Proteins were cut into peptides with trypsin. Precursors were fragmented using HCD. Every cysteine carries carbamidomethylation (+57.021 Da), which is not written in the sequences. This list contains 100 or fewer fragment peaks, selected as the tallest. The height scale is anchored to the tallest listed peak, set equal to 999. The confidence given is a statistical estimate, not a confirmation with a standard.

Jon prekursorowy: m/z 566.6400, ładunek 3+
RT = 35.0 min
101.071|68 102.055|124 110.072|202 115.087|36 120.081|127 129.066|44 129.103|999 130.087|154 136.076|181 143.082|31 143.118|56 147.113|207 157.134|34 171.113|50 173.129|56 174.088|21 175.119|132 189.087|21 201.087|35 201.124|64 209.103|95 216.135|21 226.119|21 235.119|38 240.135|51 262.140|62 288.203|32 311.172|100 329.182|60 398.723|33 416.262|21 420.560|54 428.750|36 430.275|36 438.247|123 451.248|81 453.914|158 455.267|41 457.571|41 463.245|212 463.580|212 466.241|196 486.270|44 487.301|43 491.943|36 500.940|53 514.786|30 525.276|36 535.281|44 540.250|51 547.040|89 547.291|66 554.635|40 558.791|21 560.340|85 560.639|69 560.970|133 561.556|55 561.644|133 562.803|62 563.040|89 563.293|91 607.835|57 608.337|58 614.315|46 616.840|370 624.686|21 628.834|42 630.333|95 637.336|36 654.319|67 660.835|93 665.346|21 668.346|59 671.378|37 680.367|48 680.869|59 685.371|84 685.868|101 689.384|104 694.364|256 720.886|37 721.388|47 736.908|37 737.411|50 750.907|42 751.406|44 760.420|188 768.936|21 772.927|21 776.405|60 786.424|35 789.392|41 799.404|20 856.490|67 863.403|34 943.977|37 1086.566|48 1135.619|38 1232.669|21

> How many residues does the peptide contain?
It has 14 residues.

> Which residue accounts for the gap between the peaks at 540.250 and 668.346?
The difference is 128.096, which corresponds to lysine (K), residue mass 128.095.

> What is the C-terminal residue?
Lysine, written K.

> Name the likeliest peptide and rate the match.
(+42.01)-SKAHPPELKKFMDK
Conf.: 0.99

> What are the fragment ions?
102.055 is a1; 110.072 is immonium H; 120.081 is immonium F; 129.103 is y1-18; 130.087 is y1-17; 147.113 is y1; 240.135 is b2-18; 262.140 is y2; 311.172 is b3-18; 329.182 is b3; 398.723 is y6(2+); 438.247 is a4; 455.267 is y7(2+); 466.241 is b4; 540.250 is y4; 560.639 is precursor-18(3+); 560.970 is precursor-17(3+); 563.293 is b5; 607.835 is y10-18(2+); 608.337 is y10-18(2+)+i; 616.840 is y10(2+); 668.346 is y5; 685.371 is y11(2+); 685.868 is y11(2+)+i; 720.886 is y12(2+); 721.388 is y12(2+)+i; 776.405 is b13(2+); 789.392 is b7; 1135.619 is y9; 1232.669 is y10

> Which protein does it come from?
Small nuclear ribonucleoprotein G (SNRPG, P62308), residues 2 to 15.

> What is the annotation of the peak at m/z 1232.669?
The ion y10 gives the peak at m/z 1232.669; it corresponds to the last 10 residues (PPELKKFMDK), charge 1+.

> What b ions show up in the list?
b3, b4, b5, b7 and b13.

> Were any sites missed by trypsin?
3 skipped, after K2, K9 and K10.